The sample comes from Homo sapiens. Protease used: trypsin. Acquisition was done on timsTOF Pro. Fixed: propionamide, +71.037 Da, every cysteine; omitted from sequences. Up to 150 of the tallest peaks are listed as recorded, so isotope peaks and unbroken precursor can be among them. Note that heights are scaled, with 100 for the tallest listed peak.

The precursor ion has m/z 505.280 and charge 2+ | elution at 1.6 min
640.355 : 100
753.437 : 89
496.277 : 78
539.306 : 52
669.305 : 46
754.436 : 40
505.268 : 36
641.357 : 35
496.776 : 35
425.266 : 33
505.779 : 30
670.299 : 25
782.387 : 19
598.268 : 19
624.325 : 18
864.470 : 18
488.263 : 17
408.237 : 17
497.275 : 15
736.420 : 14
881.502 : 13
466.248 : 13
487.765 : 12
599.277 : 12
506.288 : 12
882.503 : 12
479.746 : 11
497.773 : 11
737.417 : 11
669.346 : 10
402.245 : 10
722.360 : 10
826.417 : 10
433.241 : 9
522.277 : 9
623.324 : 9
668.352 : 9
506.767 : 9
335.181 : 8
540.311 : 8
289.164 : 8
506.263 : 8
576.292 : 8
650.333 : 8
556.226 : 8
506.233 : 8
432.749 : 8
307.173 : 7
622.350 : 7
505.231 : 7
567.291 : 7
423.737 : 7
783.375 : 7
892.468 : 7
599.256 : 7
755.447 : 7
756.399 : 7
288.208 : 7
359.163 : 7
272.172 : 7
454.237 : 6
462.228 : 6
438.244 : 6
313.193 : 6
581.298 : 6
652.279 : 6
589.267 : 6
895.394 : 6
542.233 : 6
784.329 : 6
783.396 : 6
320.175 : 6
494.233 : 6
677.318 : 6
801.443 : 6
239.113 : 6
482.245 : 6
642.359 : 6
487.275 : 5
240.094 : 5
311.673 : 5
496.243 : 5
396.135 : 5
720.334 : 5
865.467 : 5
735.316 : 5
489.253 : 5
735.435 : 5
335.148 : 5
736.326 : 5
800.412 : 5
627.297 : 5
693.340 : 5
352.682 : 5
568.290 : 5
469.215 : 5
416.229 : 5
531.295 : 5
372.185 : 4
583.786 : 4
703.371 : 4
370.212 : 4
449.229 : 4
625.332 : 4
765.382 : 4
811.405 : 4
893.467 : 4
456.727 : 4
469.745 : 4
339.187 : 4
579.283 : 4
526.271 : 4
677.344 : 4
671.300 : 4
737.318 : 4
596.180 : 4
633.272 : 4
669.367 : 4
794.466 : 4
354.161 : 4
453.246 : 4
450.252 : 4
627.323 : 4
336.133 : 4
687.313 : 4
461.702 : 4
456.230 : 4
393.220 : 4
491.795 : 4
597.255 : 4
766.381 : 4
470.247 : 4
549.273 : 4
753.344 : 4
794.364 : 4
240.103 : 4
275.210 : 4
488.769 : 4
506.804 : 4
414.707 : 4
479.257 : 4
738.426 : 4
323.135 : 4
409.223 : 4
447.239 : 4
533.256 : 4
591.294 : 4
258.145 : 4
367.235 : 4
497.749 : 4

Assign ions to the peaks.
288.208  y2
425.266  y3
539.306  y4
640.355  y5
753.437  y6
881.502  y7
370.212  b3
722.360  b6
408.237  y3-NH3
522.277  y4-NH3
622.350  y5-H2O
623.324  y5-NH3
311.673  y5-H2O²⁺
735.435  y6-H2O
736.420  y6-NH3
864.470  y7-NH3
239.113  b2-H2O
240.094  b2-NH3
453.246  b4-H2O
454.237  b4-NH3
567.291  b5-H2O
352.682  b6-H2O²⁺
409.223  b7-H2O²⁺
496.277  prec-H2O²⁺
496.776  prec-H2O²⁺+i
497.275  prec-H2O²⁺+2i
497.773  prec-H2O²⁺+3i
540.311  y4+i
568.290  b5-H2O+i
641.357  y5+i
642.359  y5+2i
737.417  y6-NH3+i
738.426  y6-NH3+2i
754.436  y6+i
865.467  y7-NH3+i
882.503  y7+i

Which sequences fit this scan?
QQLTNHIR
Confidence in the match: 0.99